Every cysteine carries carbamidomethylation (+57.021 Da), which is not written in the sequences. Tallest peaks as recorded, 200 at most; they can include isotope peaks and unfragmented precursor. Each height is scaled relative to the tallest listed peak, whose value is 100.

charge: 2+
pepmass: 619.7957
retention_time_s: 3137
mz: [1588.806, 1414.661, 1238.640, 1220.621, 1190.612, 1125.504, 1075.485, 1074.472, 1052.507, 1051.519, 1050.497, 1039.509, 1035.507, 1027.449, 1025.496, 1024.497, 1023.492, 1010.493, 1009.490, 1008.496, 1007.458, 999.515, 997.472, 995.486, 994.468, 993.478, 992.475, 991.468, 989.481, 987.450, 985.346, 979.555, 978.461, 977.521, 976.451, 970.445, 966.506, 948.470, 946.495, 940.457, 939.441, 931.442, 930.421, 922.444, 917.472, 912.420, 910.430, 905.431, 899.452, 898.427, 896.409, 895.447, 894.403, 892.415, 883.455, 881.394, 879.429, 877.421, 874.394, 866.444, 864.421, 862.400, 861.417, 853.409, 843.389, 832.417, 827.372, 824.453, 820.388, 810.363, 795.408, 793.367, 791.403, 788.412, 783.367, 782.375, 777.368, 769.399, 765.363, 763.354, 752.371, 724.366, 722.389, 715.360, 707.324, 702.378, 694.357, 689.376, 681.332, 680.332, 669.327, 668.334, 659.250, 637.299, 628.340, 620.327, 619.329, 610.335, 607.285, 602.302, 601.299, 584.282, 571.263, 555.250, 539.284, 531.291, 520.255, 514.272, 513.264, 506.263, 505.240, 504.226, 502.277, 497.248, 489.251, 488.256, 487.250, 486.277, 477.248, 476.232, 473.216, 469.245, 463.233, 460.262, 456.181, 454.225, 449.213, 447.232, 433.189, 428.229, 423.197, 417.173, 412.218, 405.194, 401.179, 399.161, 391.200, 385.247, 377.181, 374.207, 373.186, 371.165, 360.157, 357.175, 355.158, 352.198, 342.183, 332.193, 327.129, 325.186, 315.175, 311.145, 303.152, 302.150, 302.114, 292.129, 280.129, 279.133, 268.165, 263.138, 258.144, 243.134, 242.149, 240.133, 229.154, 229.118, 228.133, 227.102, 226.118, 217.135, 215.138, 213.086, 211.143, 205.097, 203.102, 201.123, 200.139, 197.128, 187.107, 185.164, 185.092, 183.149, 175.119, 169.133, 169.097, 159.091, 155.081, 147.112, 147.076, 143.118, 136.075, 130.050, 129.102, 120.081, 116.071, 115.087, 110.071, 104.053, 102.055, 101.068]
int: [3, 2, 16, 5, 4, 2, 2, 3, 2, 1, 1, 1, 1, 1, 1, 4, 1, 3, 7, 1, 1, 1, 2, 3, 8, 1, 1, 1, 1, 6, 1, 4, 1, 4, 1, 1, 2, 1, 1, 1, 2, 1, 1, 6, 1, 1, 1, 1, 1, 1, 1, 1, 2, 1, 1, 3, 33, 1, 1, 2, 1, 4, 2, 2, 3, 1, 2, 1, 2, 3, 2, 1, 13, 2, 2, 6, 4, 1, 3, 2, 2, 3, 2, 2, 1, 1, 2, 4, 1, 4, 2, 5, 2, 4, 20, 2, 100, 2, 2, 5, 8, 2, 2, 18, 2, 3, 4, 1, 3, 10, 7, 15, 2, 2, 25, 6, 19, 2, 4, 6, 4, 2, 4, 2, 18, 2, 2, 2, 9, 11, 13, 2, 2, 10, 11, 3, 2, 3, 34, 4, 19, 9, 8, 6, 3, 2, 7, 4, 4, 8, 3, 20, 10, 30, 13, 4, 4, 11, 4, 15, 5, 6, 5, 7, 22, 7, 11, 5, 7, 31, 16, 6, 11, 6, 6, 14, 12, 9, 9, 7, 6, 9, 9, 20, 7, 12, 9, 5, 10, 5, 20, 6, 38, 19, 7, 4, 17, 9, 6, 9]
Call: IMDPNIVGNEH
Confidence in the match: 99%
Alternative assignments: nothing close
Modified residues: none; Theoretical neutral mass: 1237.5761 Da; Backbone bonds with an ion: 7 of 10; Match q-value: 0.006; From protein: ATP synthase F(1) complex catalytic subunit beta, mitochondrial (Atp5f1b, P56480); Observed mass: 1237.577 Da
Assignments: 879.429 y8, 217.135 a2, 555.250 y5, 456.181 y4, 110.071 immonium H, 104.053 immonium M, 360.157 b3, 102.055 immonium E, 782.375 y7, 668.334 y6, 862.400 y8-NH3, 399.161 y3, 1125.504 y10, 861.417 y8-H2O, 976.451 y9-H2O

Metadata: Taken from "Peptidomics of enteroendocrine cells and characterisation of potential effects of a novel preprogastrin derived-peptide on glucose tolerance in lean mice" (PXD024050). Sample: Mus musculus. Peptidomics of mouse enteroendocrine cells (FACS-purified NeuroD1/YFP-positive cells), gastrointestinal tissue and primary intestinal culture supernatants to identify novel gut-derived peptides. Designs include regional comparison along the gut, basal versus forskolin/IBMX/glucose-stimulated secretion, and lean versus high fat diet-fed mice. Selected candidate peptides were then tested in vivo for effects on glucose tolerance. Measurement was carried out with no protease digestion. The instrument in this experiment was Q Exactive.